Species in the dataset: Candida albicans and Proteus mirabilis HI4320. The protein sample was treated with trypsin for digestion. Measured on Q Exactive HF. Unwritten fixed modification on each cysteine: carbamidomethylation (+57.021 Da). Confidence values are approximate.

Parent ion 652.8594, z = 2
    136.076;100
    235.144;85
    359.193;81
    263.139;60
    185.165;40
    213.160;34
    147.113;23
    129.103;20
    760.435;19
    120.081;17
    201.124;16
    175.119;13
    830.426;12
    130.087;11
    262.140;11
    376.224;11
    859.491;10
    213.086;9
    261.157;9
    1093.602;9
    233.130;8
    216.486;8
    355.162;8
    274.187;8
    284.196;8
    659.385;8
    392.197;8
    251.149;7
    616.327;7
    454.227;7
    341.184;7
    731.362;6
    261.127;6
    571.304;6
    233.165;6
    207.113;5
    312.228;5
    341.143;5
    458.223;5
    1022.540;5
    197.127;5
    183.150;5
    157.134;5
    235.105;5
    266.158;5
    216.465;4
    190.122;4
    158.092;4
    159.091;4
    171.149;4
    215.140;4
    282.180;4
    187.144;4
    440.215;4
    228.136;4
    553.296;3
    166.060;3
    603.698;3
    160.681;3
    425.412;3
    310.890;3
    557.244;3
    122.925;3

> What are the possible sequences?
* YVLVVDGSIPDK - very strong, 99%

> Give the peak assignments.
147.113 -> y1, 262.140 -> y2, 359.193 -> y3, 616.327 -> y6, 731.362 -> y7, 830.426 -> y8, 263.139 -> b2, 376.224 -> b3, 129.103 -> y1-H2O, 130.087 -> y1-NH3, 341.184 -> y3-H2O, 235.144 -> a2, 201.124 -> internal-SI, 213.086 -> internal-PD, 312.228 -> internal-VLV, 136.076 -> Y immonium
Another precursor seems to contribute: LVAYVTGVTNIR (2+, m/z 653.38): 175.119 -> y1, 213.160 -> b2, 284.196 -> b3, 659.385 -> y6, 760.435 -> y7, 1093.602 -> y10